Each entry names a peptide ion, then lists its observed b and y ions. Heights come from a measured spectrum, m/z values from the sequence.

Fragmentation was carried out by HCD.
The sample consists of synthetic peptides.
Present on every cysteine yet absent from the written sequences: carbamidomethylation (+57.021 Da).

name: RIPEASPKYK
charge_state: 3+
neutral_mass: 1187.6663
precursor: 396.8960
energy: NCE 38
mz	Relative intensity	assignment
147.113	0.110	y1
184.126	0.035	b3 2+
248.648	0.011	b4 2+
268.166	0.105	y4 2+
270.192	1.000	b2
310.176	0.371	y2
311.682	0.020	y5 2+
327.682	0.004	b6 2+
367.245	0.014	b3
438.271	0.117	y3
496.288	0.854	b4
535.324	0.213	y4
567.325	0.227	b5
622.356	0.053	y5
654.357	0.061	b6
693.393	0.023	y6
751.410	0.003	b7
822.436	0.009	y7
879.505	0.006	b8

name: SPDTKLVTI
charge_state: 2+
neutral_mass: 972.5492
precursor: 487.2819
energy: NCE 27
mz	Relative intensity	assignment
132.102	0.370	y1
185.092	0.263	b2
233.150	0.766	y2
300.119	0.102	b3
321.676	0.005	b6 2+
332.218	0.020	y3
371.211	0.034	b7 2+
401.167	0.072	b4
421.735	0.145	b8 2+
443.766	1.000	y8 2+
445.302	0.010	y4
529.262	0.087	b5
573.397	0.076	y5
642.346	0.217	b6
674.445	0.136	y6
741.414	0.471	b7
789.472	0.345	y7
842.462	0.280	b8
886.524	0.029	y8

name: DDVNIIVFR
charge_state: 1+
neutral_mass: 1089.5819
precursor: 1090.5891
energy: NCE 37
mz	Relative intensity	assignment
175.119	1.000	y1
231.061	0.250	b2
322.187	0.258	y2
330.130	0.754	b3
444.173	0.830	b4
557.257	0.635	b5
860.535	0.725	y7
975.562	0.362	y8

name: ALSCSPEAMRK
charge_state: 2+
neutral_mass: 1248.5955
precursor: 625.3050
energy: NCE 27
mz	Relative intensity	assignment
147.113	0.051	y1
185.128	0.312	b2
272.160	0.108	b3
303.214	0.051	y2
366.197	0.057	y6 2+
409.713	0.053	y7 2+
432.191	0.023	b4
434.254	0.039	y3
489.728	0.180	y8 2+
505.292	0.103	y4
519.223	0.048	b5
533.244	1.000	y9 2+
552.252	0.013	b10 2+
589.786	0.180	y10 2+
634.334	0.034	y5
731.387	0.703	y6
745.319	0.014	b7
816.356	0.012	b8
818.419	0.391	y7
978.450	0.203	y8
1065.482	0.499	y9
1103.497	0.019	b10

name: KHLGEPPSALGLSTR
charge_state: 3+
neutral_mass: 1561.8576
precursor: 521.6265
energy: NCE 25
mz	Relative intensity	assignment
175.119	0.047	y1
276.167	0.069	y2
323.698	0.110	y6 2+
331.685	0.122	b6 2+
359.216	0.027	y7 2+
363.199	0.201	y3
379.245	0.023	b3
380.211	0.126	b7 2+
423.727	0.115	b8 2+
451.259	0.044	y9 2+
459.246	0.423	b9 2+
476.283	0.169	y4
499.785	0.344	y10 2+
515.788	0.425	b10 2+
533.304	1.000	y5
544.298	0.167	b11 2+
565.309	0.188	b5
600.840	0.073	b12 2+
644.356	0.017	b13 2+
646.388	0.228	y6
662.362	0.057	b6
717.425	0.105	y7
717.889	0.018	y14 2+
804.457	0.112	y8
846.447	0.039	b8
901.510	0.051	y9
917.484	0.305	b9
1087.589	0.013	b11

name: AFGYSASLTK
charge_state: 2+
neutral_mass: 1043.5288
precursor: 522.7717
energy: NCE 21
mz	Relative intensity	assignment
147.113	0.012	y1
219.113	0.345	b2
248.160	0.018	y2
276.134	0.094	b3
361.245	0.005	y3
385.208	0.005	y7 2+
413.719	0.010	y8 2+
439.198	0.045	b4
448.277	0.027	y4
487.253	0.141	y9 2+
519.314	0.046	y5
526.230	0.011	b5
597.267	0.006	b6
606.346	0.228	y6
684.299	0.002	b7
769.409	0.102	y7
797.383	0.004	b8
826.430	1.000	y8
898.430	0.004	b9
973.499	0.017	y9